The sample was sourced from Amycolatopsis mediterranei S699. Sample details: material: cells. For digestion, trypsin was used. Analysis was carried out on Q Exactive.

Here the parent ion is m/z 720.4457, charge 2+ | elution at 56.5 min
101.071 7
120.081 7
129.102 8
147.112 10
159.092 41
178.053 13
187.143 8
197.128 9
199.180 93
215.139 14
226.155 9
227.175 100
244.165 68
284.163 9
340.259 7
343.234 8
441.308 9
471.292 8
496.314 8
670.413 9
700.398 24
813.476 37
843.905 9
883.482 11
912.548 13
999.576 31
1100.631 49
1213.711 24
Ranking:
1. LIITSVLTQQVPK	secure, 99%
Modified residues: none | Mass error: +0.6 ppm | Backbone bonds with an ion: 10 of 12 | Protein match: Sortase-like protein (RAM_00195, A0A9R0U4L8) | Position in protein: 324-336 | Precursor neutral mass: 1438.877 Da | Residues whose order the peaks leave open: T8-Q9
What each peak is:
m/z 147.112: y1
m/z 244.165: y2
m/z 343.234: y3
m/z 471.292: y4
m/z 700.398: y6
m/z 813.476: y7
m/z 912.548: y8
m/z 999.576: y9
m/z 1100.631: y10
m/z 1213.711: y11
m/z 227.175: b2
m/z 340.259: b3
m/z 441.308: b4
m/z 129.102: y1-H2O
m/z 226.155: y2-H2O
m/z 199.180: a2
m/z 187.143: int. IT-CO
m/z 197.128: int. VP
m/z 215.139: int. IT
m/z 101.071: imm. Q